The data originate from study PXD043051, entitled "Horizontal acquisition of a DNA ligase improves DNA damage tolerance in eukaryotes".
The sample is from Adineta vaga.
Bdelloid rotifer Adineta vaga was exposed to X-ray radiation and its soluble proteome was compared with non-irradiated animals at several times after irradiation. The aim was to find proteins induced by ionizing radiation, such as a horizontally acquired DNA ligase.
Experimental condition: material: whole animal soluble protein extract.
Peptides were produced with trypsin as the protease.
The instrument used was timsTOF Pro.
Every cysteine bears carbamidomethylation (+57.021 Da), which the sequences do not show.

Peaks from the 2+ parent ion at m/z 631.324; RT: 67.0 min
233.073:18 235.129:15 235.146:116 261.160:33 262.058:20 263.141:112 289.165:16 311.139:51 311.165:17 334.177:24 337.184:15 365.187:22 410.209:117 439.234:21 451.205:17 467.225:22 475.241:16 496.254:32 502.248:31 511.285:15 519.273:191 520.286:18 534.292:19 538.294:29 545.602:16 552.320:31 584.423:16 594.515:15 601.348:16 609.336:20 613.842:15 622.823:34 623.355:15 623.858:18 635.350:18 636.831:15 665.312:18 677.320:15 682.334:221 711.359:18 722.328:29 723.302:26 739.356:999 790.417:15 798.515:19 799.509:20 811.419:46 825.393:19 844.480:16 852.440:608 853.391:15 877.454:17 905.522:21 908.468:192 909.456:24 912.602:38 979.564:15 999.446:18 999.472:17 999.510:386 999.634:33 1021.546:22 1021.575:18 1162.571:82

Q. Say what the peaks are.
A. 235.146 is a(2)+, 261.160 is int. FL, 263.141 is b(2)+, 289.165 is y(2)+, 311.139 is int. YF, 334.177 is int. LGY, 410.209 is b(3)+, 451.205 is int. GYMV, 502.248 is y(4)-NH3+, 519.273 is y(4)+, 665.312 is y(5)-NH3+, 682.334 is y(5)+, 722.328 is y(6)-NH3+, 739.356 is y(6)+, 852.440 is y(7)+, 999.510 is y(8)+, 1162.571 is y(9)+

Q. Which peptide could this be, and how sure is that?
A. VYFLGYMVNR (0.99)

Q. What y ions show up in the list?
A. y2, y4, y5, y6, y7, y8 and y9.

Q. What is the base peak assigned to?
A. m/z 739.356, ion y(6)+, the last 6 residues (GYMVNR), charge 1+.